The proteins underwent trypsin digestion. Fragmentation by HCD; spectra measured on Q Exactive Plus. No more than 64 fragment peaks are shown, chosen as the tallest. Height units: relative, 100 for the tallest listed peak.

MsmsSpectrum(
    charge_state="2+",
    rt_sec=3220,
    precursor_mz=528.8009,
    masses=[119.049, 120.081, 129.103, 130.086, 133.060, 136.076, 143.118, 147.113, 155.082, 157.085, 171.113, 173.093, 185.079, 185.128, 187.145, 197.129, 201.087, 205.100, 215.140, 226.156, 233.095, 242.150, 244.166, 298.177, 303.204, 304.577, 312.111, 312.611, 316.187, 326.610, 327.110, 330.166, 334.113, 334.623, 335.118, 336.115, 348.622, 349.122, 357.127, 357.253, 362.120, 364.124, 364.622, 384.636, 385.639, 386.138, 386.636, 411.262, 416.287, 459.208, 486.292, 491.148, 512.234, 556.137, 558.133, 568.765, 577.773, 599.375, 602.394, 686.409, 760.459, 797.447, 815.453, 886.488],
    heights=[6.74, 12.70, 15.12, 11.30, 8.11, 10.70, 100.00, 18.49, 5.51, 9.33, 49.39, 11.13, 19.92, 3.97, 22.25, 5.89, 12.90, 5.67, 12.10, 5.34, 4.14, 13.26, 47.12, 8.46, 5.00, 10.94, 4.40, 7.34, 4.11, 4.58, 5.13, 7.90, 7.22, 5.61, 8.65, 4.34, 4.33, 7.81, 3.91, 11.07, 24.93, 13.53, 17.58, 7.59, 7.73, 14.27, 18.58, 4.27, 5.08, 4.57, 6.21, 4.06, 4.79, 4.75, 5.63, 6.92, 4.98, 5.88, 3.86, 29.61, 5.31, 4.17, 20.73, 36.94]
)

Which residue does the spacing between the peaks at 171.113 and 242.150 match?
A difference of 71.037 is observed; it matches alanine (A), residue mass 71.037.

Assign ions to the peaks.
- 143.118: a2
- 171.113: b2
- 244.166: y2
- 886.488: y8
- 686.409: y6
- 815.453: y7
- 147.113: y1
- 129.103: y1-H2O
- 242.150: b3
- 201.087: internal AE
- 130.086: y1-NH3
- 173.093: internal AE-CO
- 357.253: y3
- 330.166: internal ESL
- 486.292: y4
- 599.375: y5
- 226.156: y2-H2O
- 459.208: internal ESLE
- 797.447: y7-H2O
- 185.128: internal LA

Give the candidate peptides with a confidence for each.
GLAESLELPK - confident, 99%

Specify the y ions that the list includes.
y1, y2, y3, y4, y5, y6, y7 and y8.

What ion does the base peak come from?
Ion: a2. m/z: 143.118. Corresponds to the first 2 residues (GL), charge 1+, minus CO.

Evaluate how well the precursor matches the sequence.
The calculated m/z equals 528.8004; accordingly, the error equals +0.9 ppm.

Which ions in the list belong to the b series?
b2 and b3.